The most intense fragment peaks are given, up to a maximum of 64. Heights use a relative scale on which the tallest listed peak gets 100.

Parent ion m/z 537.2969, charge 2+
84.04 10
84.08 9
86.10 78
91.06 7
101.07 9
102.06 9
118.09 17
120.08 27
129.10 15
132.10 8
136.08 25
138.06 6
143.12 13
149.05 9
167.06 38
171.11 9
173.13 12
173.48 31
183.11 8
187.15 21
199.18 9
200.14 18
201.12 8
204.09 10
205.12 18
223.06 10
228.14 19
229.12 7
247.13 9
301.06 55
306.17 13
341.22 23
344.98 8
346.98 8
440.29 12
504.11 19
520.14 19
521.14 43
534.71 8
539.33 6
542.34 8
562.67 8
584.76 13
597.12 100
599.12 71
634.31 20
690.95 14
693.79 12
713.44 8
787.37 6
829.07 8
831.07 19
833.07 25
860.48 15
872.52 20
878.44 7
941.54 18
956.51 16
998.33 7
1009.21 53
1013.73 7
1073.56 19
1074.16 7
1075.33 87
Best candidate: NLLVTTGQEV, 98%
Monoisotopic mass: 1072.5764 Da
Share of listed intensity explained: 21%
Backbone bonds with an ion: 5 of 9
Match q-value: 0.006
Source protein: Exportin-2 (CSE1L, P55060)
Residues: 299-308
Species: Homo sapiens
Measured neutral mass: 1072.579 Da
Order not fixed by the main ion series: N1-L2, T5-Q8
Ions assigned: {"y1": 118.09, "y2": 247.13, "y6": 634.31, "b2": 228.14, "b3": 341.22, "b4": 440.29, "b9": 956.51, "y2-H2O": 229.12, "y9-H2O": 941.54, "a2": 200.14, "Imm-E-H2O": 84.04, "Imm-L/I": 86.10, "Imm-Q": 101.07, "Imm-E": 102.06}

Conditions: The sample originates from Homo sapiens. Recorded for this sample: run type: fraction series; strain: SK-N-MC expressing HLA-A*02:01; material: cells; health: Ewing sarcoma; treatment: untreated; extract: HLA class I peptides (bb7.2 immunoprecipitation); fraction: 9. Note that the peptides were measured with no protease digestion. The measurements were made on Orbitrap Fusion.